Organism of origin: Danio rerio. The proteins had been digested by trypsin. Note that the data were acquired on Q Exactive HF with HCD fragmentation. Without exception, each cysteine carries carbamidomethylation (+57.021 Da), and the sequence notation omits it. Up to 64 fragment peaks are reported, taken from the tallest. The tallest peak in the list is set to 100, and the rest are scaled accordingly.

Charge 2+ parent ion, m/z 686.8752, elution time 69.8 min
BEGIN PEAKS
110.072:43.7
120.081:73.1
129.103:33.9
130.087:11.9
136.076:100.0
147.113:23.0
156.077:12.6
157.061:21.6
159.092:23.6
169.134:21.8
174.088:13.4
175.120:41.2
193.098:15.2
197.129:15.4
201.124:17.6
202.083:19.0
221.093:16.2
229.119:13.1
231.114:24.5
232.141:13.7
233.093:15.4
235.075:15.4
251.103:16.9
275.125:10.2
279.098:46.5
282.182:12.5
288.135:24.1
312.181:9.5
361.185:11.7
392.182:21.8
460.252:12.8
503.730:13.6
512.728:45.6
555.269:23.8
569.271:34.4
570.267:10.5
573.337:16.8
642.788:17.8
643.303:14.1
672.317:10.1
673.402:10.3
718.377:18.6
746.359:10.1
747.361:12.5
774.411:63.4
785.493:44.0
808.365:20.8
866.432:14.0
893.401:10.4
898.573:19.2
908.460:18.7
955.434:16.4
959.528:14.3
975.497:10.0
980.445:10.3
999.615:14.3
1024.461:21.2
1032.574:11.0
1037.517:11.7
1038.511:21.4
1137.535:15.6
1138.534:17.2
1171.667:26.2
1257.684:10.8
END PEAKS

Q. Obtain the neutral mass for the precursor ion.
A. That works out to 1371.736 Da: (m/z − 1.00728) × 2.

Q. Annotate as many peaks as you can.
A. y(1) +R (175.120), y(3) +AD (361.185), y(4) +V (460.252), y(5) +L (573.337), y(7) +VL (785.493), y(8) +L (898.573), y(9) +T (999.615), y(11) +GD (1171.667), b(2) +NS (202.083), a(2) (174.088)

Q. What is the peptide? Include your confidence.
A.
1. NSGDTLVLLVADR, 99%

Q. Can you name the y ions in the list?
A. y1, y3, y4, y5, y7, y8, y9 and y11.

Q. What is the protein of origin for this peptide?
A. Pdzk1l protein (pdzk1, Q08BE7), residues 467 to 479.

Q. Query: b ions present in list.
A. b2.

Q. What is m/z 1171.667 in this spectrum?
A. It is y(11) at m/z 1171.667: the last 11 residues (GDTLVLLVADR), charge 1+.